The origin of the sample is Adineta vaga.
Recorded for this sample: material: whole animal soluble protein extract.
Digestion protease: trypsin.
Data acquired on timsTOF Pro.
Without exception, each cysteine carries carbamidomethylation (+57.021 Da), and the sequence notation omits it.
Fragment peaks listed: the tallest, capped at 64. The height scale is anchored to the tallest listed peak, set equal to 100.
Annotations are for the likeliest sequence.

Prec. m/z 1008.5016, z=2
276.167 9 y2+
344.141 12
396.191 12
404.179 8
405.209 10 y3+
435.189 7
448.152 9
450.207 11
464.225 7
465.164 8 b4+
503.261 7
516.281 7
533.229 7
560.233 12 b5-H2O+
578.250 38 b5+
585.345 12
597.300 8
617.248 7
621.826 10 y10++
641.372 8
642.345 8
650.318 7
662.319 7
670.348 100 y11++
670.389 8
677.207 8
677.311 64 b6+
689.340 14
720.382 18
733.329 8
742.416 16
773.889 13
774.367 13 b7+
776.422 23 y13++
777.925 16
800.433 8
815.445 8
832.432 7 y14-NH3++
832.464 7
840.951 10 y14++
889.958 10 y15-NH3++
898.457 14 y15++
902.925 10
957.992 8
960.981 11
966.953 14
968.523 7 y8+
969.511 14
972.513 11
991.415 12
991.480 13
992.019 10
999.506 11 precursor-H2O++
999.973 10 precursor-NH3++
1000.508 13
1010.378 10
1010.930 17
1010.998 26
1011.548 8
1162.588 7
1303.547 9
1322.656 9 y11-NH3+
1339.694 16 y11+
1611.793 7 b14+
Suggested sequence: GYDELVPHHIDVVHETR 99%
Modified residues: none
Calculated monoisotopic mass: 2014.9861 Da
Explained intensity: 46%